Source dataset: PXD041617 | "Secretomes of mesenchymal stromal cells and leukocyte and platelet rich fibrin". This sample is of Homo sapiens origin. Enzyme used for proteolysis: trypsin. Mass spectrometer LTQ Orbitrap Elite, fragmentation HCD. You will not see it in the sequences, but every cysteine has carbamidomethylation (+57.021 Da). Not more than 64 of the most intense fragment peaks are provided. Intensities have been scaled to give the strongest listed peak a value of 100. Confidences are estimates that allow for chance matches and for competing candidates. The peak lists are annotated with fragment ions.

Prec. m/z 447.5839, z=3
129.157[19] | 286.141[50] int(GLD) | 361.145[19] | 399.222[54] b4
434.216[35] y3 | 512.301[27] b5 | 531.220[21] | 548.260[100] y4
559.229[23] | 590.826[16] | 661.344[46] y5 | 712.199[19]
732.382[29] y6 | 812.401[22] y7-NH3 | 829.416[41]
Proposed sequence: IGLDLPALNMQR (99%)
Modified residues: none
Calculated monoisotopic mass: 1339.7282 Da
Mass error: +1.2 ppm
Matched intensity: 70%
Bonds covered: 6 of 11
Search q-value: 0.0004
Protein: Myeloperoxidase (MPO, P05164)
Location: 579-590
Measured neutral mass: 1339.730 Da
Order taken from the database: I1-D4, M10-R12